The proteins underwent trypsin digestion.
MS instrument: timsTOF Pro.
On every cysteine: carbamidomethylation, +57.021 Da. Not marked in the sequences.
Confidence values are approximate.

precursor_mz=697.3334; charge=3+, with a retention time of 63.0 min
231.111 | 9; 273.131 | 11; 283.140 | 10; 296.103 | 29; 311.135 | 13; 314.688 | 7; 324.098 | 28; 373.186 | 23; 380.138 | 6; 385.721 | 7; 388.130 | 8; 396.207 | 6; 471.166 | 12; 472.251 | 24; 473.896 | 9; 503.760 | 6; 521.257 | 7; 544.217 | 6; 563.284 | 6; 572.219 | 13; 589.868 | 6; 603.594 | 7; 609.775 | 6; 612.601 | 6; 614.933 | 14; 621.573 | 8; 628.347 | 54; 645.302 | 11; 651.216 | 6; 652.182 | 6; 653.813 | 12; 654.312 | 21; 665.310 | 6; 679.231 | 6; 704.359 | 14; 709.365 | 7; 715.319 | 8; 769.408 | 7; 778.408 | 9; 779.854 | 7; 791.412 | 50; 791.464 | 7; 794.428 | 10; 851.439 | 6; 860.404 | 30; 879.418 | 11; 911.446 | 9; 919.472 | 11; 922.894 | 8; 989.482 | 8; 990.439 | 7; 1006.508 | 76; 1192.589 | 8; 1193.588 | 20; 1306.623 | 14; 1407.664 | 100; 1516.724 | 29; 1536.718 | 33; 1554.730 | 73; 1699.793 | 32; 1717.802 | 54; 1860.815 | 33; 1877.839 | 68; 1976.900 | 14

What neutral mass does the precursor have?
2088.978 Da [(m/z − 1.00728) × 3].

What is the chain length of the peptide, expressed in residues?
17 amino acid residues.

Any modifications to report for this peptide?
Modifications to report: none.

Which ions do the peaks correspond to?
m/z 472.251: y5
m/z 628.347: y6 +R
m/z 791.412: y7 +Y
m/z 396.207: y7 2+
m/z 919.472: y8 +Q
m/z 1006.508: y9 +S
m/z 503.760: y9 2+
m/z 1192.589: y10 +W
m/z 1306.623: y11 +N
m/z 653.813: y11 2+
m/z 1407.664: y12 +T
m/z 1554.730: y13 +F
m/z 1717.802: y14 +Y
m/z 1877.839: y15 +C
m/z 1976.900: y16 +V
m/z 373.186: b3 +LVC
m/z 989.482: y9-NH3
m/z 645.302: y11-NH3 2+
m/z 1536.718: y13-H2O
m/z 1699.793: y14-H2O
m/z 1860.815: y15-NH3
m/z 665.310: b5-H2O
m/z 296.103: int(CY-CO)
m/z 324.098: int(CY)
m/z 471.166: int(CYF)
m/z 572.219: int(CYFT)

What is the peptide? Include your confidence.
LVCYFTNWSQYRPGNGK 0.99

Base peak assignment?
m/z 1407.664 is due to y12, that is, the last 12 residues (TNWSQYRPGNGK), charge 1+.

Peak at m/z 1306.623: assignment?
m/z 1306.623 = y11; the last 11 residues (NWSQYRPGNGK), charge 1+.

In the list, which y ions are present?
y5, y6, y7, y8, y9, y10, y11, y12, y13, y14, y15 and y16.

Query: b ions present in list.
b3.